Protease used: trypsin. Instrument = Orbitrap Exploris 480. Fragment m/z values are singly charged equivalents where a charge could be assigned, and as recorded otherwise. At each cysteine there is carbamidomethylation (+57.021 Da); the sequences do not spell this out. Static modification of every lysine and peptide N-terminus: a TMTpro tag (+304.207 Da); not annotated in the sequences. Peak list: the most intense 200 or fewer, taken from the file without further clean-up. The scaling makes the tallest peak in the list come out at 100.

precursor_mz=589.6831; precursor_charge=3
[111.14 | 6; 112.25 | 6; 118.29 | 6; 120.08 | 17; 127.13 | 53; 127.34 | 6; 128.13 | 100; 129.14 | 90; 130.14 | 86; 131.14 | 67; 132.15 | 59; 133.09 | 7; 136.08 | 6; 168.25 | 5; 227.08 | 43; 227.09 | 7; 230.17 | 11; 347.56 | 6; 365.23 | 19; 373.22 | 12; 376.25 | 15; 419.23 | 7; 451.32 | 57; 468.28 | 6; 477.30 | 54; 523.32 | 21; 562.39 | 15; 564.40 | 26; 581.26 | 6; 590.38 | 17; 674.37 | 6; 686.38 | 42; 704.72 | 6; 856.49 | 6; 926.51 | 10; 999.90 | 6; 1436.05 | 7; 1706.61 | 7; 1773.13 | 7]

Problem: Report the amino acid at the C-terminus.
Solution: It is lysine (K).

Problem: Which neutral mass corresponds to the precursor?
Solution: Applying (m/z − 1.00728) × 3 yields 1766.027 Da.

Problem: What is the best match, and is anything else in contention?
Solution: {"AFYLGSM[+15.9949]LIK": "almost certain"}

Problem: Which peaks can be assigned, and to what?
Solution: imm. F (120.08); reporter ion (127.13); reporter ion (128.13); reporter ion (129.14); reporter ion (130.14); reporter ion (131.14); reporter ion (132.15); imm. Y (136.08); b1 (376.25); y1 (451.32); b2 (523.32); y2 (564.40); b3 (686.38); b5 (856.49)

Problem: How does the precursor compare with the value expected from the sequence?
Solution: The expected m/z is 589.6839, making the error -1.3 ppm.

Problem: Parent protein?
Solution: Ankyrin repeat and sterile alpha motif domain-containing protein 1B (Anks1b, P0C6S7), residues 1064 to 1073; number of other genes with the same peptide: 1.

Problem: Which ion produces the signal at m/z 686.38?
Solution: The peak at m/z 686.38 belongs to b3, i.e. the first 3 residues (AFY), charge 1+.